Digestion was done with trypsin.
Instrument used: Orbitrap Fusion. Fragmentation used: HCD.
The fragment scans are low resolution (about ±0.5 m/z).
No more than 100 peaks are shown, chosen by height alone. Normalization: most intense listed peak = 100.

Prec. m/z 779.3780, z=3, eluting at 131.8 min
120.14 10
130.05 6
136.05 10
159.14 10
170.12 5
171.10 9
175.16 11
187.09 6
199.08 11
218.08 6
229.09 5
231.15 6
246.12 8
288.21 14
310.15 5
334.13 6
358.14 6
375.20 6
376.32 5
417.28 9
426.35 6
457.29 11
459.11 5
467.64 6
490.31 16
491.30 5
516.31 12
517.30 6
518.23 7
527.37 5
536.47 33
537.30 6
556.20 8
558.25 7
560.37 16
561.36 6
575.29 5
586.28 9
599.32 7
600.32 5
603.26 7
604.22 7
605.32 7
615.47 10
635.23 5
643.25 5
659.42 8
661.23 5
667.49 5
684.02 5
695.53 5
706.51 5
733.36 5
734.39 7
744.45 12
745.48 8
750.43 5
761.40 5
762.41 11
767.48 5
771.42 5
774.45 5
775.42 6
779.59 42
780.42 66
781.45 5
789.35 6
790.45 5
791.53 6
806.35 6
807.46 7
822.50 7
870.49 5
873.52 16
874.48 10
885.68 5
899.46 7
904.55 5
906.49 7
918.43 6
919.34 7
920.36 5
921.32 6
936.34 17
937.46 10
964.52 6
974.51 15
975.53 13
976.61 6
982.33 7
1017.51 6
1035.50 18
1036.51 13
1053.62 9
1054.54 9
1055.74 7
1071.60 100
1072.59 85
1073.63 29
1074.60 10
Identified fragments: 175.16 y1, 288.21 y2, 417.28 y3, 516.31 y4, 615.47 y5, 744.45 y6, 873.52 y7, 974.51 y8, 1071.60 y9, 536.47 y9++, 246.12 b2, 375.20 b3, 490.31 b4, 603.26 b5, 750.43 b6, 807.46 b7, 936.34 b8, 1035.50 b9, 1053.62 y9-H2O, 1054.54 y9-NH3, 229.09 b2-NH3, 358.14 b3-NH3, 733.36 b6-NH3, 789.35 b7-H2O, 918.43 b8-H2O, 919.34 b8-NH3, 218.08 a2, 586.28 b5-NH3 or y10++, 120.14 immonium F, 491.30 b4 M+1, 874.48 y7 M+1, 920.36 b8-NH3 M+1, 937.46 b8 M+1, 1036.51 b9 M+1, 1055.74 y9-NH3 M+1, 1072.59 y9 M+1
Top candidate: NMEDLFGEVMVPTEEVVEIR
Est. probability: 99%
Other contenders: none found
Modified residues: none; Chemical formula: C101H162N24O35S2; Calculated mass: 2335.1076 Da; Matched intensity: 49%; Bonds covered: 17 of 19; Cleavage: one end was not made by the enzyme; Residues whose order the peaks leave open: N1-M2, M10-V11